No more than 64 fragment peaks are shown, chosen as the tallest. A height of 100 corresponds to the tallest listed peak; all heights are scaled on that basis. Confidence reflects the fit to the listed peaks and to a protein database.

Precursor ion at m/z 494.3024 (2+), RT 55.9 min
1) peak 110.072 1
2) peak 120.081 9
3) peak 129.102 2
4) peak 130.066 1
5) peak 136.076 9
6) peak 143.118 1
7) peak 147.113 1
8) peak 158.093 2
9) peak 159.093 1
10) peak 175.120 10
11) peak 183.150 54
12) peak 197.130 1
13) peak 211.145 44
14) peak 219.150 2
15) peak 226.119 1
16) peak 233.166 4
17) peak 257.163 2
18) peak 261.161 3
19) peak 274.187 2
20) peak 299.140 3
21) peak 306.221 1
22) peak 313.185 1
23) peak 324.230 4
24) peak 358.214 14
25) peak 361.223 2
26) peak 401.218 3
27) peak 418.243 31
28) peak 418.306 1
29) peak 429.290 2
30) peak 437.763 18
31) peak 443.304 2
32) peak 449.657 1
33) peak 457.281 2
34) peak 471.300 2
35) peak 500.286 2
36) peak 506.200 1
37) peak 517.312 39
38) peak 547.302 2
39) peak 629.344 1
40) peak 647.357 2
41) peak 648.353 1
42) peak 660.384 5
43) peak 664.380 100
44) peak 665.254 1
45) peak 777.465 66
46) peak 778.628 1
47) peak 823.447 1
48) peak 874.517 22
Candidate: LPLFVGSVR
Probability: 0.99
Modified residues: none; Calculated mass: 986.5913 Da; Precursor error: -1.1 ppm; Share of listed intensity explained: 91%; Organism: Zalophus californianus; Stretches of unproven order: none
Ions assigned: 120.081 imm(F); 158.093 y_1-NH3; 175.120 y_1; 183.150 a_2; 211.145 b_2; 233.166 internal LF-CO; 257.163 y_2-NH3; 261.161 internal LF; 274.187 y_2; 306.221 b_3-H2O; 324.230 b_3; 358.214 internal PLF; 361.223 y_3; 401.218 y_4-NH3; 418.243 y_4; 437.763 y_8(2+); 443.304 a_4; 457.281 internal PLFV; 471.300 b_4; 500.286 y_5-NH3; 517.312 y_5; 647.357 y_6-NH3; 664.380 y_6; 777.465 y_7; 874.517 y_8

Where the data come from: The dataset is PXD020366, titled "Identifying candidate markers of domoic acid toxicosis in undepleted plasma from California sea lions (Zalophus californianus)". The material is from Zalophus californianus. Sample conditions: material: plasma, undepleted. Protease for the digest: trypsin. Which instrument? Orbitrap Fusion Lumos.